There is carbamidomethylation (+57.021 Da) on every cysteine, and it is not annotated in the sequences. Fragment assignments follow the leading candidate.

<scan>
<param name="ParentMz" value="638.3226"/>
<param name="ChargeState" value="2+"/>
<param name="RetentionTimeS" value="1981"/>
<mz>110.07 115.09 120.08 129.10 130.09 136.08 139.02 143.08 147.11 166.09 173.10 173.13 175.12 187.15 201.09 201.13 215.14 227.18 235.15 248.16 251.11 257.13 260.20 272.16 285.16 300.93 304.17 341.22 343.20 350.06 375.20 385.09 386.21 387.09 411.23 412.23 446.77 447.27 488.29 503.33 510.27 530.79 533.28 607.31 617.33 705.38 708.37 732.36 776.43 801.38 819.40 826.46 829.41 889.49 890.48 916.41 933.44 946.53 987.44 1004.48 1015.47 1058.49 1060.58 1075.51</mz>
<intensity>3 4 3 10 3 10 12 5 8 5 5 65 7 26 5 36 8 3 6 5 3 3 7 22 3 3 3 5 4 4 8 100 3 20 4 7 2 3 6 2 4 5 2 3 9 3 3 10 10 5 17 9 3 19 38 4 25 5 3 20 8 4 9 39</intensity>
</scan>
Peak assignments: [(115.09, "int. AA-CO"), (143.08, "int. AA"), (173.13, "a2+"), (175.12, "y1+"), (201.13, "b2+"), (257.13, "int. AAN"), (272.16, "b3+"), (304.17, "y2+"), (343.20, "b4+"), (375.20, "y3+"), (488.29, "y4+"), (617.33, "y5+"), (732.36, "y6+"), (801.38, "y7-H2O+"), (819.40, "y7+"), (916.41, "y8-NH3+"), (933.44, "y8+"), (987.44, "y9-NH3+"), (1004.48, "y9+"), (1058.49, "y10-NH3+"), (1075.51, "y10+")]
Candidates, best first:
#1 SIAANSDEIAER [very strong, 99%]
Mods: none
Formula: C51H86N16O22
Precursor error: +16.0 ppm
Explained intensity: 43%
Cleavage: one end was not made by the enzyme
Stretches of unproven order: S1-I2

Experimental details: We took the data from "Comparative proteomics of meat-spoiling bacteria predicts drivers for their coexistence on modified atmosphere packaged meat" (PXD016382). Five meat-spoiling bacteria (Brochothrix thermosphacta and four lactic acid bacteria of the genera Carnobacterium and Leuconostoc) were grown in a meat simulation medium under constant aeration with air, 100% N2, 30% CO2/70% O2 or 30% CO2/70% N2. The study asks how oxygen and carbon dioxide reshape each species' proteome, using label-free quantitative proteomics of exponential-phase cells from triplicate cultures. Cleaved with trypsin. Measured on Q Exactive HF-X (HCD).